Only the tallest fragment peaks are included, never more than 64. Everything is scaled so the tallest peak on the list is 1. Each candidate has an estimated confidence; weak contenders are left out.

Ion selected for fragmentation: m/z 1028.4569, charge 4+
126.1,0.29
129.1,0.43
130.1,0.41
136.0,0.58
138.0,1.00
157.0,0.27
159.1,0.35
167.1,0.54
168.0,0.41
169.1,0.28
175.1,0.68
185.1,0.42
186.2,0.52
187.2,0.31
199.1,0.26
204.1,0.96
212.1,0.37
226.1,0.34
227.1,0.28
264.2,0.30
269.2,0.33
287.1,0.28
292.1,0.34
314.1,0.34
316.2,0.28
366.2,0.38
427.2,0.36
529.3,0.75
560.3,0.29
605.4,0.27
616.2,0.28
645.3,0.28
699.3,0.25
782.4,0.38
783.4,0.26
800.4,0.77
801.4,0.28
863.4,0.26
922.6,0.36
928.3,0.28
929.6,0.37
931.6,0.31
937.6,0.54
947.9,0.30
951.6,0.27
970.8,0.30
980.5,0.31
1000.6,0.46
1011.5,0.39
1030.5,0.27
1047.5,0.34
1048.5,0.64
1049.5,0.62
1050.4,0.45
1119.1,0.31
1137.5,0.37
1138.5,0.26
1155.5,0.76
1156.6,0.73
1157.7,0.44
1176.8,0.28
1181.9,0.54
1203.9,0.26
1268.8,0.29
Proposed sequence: not identified

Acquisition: Sample organism: Mus musculus. Run on Orbitrap Fusion Lumos. Fragments were measured at unit resolution, so match them within 0.5 m/z.